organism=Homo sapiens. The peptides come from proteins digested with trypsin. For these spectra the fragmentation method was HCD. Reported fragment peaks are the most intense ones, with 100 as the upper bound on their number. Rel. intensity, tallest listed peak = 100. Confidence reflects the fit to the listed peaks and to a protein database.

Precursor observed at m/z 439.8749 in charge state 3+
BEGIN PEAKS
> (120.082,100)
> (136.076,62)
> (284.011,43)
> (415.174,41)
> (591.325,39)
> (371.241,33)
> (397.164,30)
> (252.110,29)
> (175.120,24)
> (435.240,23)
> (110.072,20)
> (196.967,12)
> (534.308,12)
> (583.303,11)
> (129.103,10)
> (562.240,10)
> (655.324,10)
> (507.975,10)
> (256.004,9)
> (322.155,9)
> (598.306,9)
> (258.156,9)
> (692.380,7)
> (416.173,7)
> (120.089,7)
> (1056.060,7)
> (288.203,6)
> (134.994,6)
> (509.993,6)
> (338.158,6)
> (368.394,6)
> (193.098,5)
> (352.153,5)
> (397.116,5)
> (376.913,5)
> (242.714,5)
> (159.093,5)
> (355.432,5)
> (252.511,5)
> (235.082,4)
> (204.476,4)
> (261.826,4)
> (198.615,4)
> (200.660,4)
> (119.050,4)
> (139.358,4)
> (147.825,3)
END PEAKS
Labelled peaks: 175.120 -> y1+ | 322.155 -> y2+ | 435.240 -> y3+ | 598.306 -> y4+ | 655.324 -> y5+ | 252.110 -> b2+ | 415.174 -> b3+ | 562.240 -> b4+ | 258.156 -> y2-CH4SO+ | 371.241 -> y3-CH4SO+ | 534.308 -> y4-CH4SO+ | 591.325 -> y5-CH4SO+ | 692.380 -> y6-CH4SO+ | 235.082 -> b2-NH3+ | 397.164 -> b3-H2O+ | 110.072 -> immonium H | 120.082 -> immonium F | 136.076 -> immonium Y
Candidate: HNYFTGYLM[Oxidation]R
Conf.: confident, 99%
Competing matches: none
Molecular formula: C60H84N16O16S
Calculated monoisotopic mass: 1316.5972 Da
Error: +4.3 ppm
Explained intensity: 69%
Backbone bonds with an ion: 8 of 9
Species: Homo sapiens
Observed mass: 1316.603 Da
Residues the ladder does not order: H1-N2